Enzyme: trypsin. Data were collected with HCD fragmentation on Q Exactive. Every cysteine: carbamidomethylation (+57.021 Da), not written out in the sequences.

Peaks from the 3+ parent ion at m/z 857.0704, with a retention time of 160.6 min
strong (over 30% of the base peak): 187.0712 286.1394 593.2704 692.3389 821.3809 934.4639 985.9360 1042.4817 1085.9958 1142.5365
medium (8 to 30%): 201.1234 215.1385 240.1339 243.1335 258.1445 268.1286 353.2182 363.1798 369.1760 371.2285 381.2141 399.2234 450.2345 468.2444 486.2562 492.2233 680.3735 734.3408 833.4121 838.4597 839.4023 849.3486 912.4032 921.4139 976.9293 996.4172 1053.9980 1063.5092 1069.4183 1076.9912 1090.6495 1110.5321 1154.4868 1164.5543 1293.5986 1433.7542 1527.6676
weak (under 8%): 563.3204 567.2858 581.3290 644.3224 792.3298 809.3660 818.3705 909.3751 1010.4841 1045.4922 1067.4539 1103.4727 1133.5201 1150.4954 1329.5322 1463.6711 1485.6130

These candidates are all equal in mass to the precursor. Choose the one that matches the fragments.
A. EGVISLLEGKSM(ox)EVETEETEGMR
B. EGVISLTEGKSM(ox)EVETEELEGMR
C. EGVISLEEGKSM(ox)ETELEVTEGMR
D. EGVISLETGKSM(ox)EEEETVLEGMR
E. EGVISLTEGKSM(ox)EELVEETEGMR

It is C, EGVISLEEGKSM(ox)ETELEVTEGMR. b and y ions matched to peaks: 11 for A, 11 for B, 20 for C, 14 for D and 12 for E.

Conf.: 99%
Peak identities: 363.1798: y3 +GMR, 492.2233: y4 +E, 593.2704: y5 +T, 692.3389: y6 +V, 821.3809: y7 +E, 934.4639: y8 +L, 1063.5092: y9 +E, 1164.5543: y10 +T, 1293.5986: y11 +E, 1527.6676: y13 +SM(ox), 921.4139: y16++ +EGK, 985.9360: y17++ +E, 1042.4817: y18++ +L, 1085.9958: y19++ +S, 1142.5365: y20++ +I, 187.0712: b2 +EG, 286.1394: b3 +V, 399.2234: b4 +I, 486.2562: b5 +S, 818.3705: b15++, 1045.4922: y9-H2O, 1463.6711: y13-CH4SO, 912.4032: y16-H2O++, 976.9293: y17-H2O++, 1010.4841: y18-CH4SO++, 1053.9980: y19-CH4SO++, 1076.9912: y19-H2O++, 1110.5321: y20-CH4SO++, 268.1286: b3-H2O, 381.2141: b4-H2O, 468.2444: b5-H2O, 581.3290: b6-H2O, 809.3660: b15-H2O++, 258.1445: a3, 371.2285: a4, 201.1234: int IS, 215.1385: int LE-CO, 243.1335: int LE